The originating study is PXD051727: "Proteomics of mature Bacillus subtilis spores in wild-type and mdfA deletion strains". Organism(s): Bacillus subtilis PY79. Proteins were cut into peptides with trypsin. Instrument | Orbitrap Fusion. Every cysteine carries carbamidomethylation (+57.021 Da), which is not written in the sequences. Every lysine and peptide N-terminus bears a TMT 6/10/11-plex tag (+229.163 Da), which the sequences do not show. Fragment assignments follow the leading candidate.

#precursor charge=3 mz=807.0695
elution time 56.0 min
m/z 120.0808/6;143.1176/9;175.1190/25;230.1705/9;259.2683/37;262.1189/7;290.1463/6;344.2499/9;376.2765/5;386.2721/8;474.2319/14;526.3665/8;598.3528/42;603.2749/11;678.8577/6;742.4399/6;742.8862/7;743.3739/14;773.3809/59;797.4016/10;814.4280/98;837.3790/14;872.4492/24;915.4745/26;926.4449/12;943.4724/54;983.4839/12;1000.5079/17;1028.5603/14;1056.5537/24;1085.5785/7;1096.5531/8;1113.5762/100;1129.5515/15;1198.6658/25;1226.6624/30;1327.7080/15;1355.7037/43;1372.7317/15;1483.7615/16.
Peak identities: 175.1190 -> y1; 290.1463 -> y2; 837.3790 -> y7; 386.2721 -> b1; 598.3528 -> b3; 814.4280 -> b5; 943.4724 -> b6; 1056.5537 -> b7; 1113.5762 -> b8; 1226.6624 -> b9; 1355.7037 -> b10; 1483.7615 -> b11; 474.2319 -> y4-CH4SO; 603.2749 -> y5-CH4SO; 773.3809 -> y7-CH4SO; 872.4492 -> y8-CH4SO; 1000.5079 -> y9-CH4SO; 1129.5515 -> y10-CH4SO; 797.4016 -> b5-NH3; 926.4449 -> b6-NH3; 1096.5531 -> b8-NH3; 915.4745 -> a6; 1028.5603 -> a7; 1085.5785 -> a8; 1198.6658 -> a9; 1327.7080 -> a10; 230.1705 -> tag ion
Peptide call: RPN[Deamidated]TDELGLEQVGIEM[Oxidation]TDR
Chance of being right: 98%
Lower-ranked matches: none in contention
Theoretical neutral mass: 2418.1900 Da
Share of listed intensity explained: 84%
Bond coverage: 12 of 18
Protein match: Dihydrolipoyl dehydrogenase (pdhD, P21880)
Order not fixed by the main ion series: P2-N3, T4-D5, G13-T17